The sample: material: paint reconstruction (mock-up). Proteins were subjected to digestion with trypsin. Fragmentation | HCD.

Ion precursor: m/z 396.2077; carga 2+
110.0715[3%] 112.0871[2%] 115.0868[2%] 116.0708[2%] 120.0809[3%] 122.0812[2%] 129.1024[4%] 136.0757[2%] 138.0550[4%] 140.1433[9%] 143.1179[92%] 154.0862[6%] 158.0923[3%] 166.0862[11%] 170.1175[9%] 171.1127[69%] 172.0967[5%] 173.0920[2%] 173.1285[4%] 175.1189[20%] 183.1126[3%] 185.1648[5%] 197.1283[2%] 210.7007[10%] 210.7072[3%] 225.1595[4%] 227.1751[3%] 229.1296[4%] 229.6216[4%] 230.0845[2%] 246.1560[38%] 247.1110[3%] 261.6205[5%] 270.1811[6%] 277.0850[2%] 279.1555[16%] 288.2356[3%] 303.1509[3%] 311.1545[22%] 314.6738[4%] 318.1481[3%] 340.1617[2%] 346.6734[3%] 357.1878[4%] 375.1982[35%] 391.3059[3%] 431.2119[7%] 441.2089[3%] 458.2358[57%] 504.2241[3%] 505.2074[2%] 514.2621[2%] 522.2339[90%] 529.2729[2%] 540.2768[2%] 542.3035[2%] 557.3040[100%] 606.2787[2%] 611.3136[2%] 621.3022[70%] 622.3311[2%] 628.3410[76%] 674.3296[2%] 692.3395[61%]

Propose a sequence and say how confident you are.
1. VAVM[Oxidation]EAR (99%)

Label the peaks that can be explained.
y1 (175.1189), y2 (246.1560), y3 (375.1982), y4 (522.2339), y4^2 (261.6205), y5 (621.3022), y5^2 (311.1545), y6 (692.3395), y6^2 (346.6734), b2 (171.1127), b3 (270.1811), y1-17 (158.0923), y2-17 (229.1296), y3-18 (357.1878), y4-64 (458.2358), y4-18 (504.2241), y4-17 (505.2074), y4-64^2 (229.6216), y5-64 (557.3040), y5-64^2 (279.1555), y6-64 (628.3410), y6-18 (674.3296), y6-64^2 (314.6738), a2 (143.1179), internal VM[Oxidation] (247.1110), internal M[Oxidation]E (277.0850), internal AVM[Oxidation] (318.1481), immonium R-17 (112.0871)